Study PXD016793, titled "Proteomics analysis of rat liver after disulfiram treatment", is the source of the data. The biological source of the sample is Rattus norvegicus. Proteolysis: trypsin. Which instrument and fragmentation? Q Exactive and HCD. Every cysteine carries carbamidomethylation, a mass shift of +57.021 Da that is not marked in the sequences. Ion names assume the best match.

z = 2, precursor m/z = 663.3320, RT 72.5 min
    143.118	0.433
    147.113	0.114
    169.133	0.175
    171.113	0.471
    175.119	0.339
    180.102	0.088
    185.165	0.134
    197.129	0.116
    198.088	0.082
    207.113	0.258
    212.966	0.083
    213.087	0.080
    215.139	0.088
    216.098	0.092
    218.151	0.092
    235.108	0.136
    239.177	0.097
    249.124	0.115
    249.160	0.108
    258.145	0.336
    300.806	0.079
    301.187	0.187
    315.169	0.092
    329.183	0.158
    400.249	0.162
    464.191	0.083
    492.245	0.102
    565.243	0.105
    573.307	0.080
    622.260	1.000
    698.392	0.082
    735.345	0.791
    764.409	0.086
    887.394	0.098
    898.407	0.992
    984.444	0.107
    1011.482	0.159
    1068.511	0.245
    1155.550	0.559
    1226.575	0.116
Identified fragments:
a_2: 143.118
b_2: 171.113
y_1: 175.119
internal-ASG-H2O: 198.088
internal-ASG: 216.098
b_3: 258.145
b_4: 315.169
internal-ASGL: 329.183
y_3: 464.191
y_4: 565.243
b_6-H2O: 573.307
y_5: 622.260
y_6: 735.345
y_7: 898.407
y_8: 1011.482
y_9: 1068.511
y_10: 1155.550
y_11: 1226.575
Peptide: VASGLYLGTCER
Confidence: very strong
PTMs: only the fixed ones; Monoisotopic mass: 1324.6445 Da; Precursor error: +3.7 ppm; Intensity explained: 70%; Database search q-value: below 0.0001; Protein: Heparan sulfate proteoglycan 2 (Hspg2, F1LTJ5)